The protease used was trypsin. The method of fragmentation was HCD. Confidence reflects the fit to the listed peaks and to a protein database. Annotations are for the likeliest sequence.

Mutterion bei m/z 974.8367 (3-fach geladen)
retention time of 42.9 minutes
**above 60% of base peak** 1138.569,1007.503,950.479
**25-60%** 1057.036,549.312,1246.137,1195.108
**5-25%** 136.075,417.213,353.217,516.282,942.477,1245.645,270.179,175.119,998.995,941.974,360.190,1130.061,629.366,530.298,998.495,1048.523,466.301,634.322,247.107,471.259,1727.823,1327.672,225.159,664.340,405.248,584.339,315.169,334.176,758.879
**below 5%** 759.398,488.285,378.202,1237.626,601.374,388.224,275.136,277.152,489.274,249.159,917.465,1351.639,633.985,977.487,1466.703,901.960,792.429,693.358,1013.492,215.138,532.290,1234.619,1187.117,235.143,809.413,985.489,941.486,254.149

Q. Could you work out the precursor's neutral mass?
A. Evaluating 3 × (m/z − 1.00728) gives 2921.488 Da.

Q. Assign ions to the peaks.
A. [(175.119, "y1"), (549.312, "y4"), (664.340, "y5"), (809.413, "y14²⁺"), (901.960, "y16²⁺"), (950.479, "y17²⁺"), (1007.503, "y18²⁺"), (1057.036, "y19²⁺"), (1138.569, "y20²⁺"), (1195.108, "y21²⁺"), (1245.645, "y22²⁺"), (270.179, "b3"), (532.290, "y4-NH3"), (917.465, "y8-NH3"), (1234.619, "y11-NH3"), (941.974, "y17-NH3²⁺"), (998.495, "y18-H2O²⁺"), (998.995, "y18-NH3²⁺"), (1048.523, "y19-NH3²⁺"), (1130.061, "y20-NH3²⁺"), (516.282, "b5-H2O"), (629.366, "b6-H2O"), (792.429, "b7-H2O"), (215.138, "internal TI"), (249.159, "internal LY-CO"), (277.152, "internal LY"), (334.176, "internal GLY"), (360.190, "internal LYT-H2O"), (378.202, "internal LYT"), (136.075, "imm Y"), (942.477, "y17-NH3²⁺ M+1"), (1246.137, "y22²⁺ M+1")]

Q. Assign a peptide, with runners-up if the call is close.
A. VGLYTIYVNPANTHQFAVGGRDQFVR [very high, 99%]

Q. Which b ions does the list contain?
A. b3.

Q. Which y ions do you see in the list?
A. y1, y4, y5, y14, y16, y17, y18, y19, y20, y21 and y22.

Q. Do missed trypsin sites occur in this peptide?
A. 1 left uncut: after R21.

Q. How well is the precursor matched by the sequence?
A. theoretical_mz=974.8385; error=-1.8 ppm.